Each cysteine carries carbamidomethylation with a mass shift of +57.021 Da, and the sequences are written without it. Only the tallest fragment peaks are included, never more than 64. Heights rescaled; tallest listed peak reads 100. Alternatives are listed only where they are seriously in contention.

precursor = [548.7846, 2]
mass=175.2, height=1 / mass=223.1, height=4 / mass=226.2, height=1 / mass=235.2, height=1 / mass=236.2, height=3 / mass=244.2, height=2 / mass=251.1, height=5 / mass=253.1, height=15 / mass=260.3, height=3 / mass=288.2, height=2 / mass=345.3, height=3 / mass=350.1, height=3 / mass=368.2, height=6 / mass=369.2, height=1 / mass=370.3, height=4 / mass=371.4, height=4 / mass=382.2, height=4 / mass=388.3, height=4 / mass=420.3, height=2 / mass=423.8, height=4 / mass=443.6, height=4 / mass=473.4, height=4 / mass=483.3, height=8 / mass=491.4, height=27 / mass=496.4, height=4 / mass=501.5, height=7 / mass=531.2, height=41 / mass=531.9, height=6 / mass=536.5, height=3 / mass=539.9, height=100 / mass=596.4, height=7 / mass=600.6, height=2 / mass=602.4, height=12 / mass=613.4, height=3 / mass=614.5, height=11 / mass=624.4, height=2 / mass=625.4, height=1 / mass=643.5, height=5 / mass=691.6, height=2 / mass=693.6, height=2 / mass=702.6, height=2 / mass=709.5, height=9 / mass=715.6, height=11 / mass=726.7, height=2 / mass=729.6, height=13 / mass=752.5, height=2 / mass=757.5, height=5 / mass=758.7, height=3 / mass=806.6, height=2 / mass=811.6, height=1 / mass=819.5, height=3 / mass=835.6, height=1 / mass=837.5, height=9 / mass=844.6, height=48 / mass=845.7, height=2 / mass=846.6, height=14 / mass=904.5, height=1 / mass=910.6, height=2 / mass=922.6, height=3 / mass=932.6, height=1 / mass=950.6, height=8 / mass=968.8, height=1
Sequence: DHDDLIQLK - 0.99
Calculated mass: 1095.5560 Da; Explained intensity: 62%; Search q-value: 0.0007; Source protein: L-threonine dehydratase biosynthetic IlvA (ilvA, Q99SJ1); Species: Staphylococcus aureus; Residues whose order the peaks leave open: none
Peak labels: {"b2-NH3": 236.2, "b2": 253.1, "y2": 260.3, "b3": 368.2, "b3 isotope": 369.2, "y3-H2O": 370.3, "y3": 388.3, "b4": 483.3, "y8++": 491.4, "y4": 501.5, "precursor-H2O++": 539.9, "b5": 596.4, "y5": 614.5, "b6": 709.5, "y6": 729.6, "b7-H2O": 819.5, "b7": 837.5, "y7": 844.6, "y7 isotope": 845.7, "a8": 922.6, "b8": 950.6}

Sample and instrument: The sample under study is from Staphylococcus aureus subsp. aureus str. Newman. The sample: strain: Newman; material: cells; medium: chemically defined medium without methionine; treatment: methionine addition after methionine deprivation; dose: 10 mM methionine. The proteins were cleaved with trypsin. MS2 resolution: low (0.5 m/z tolerance).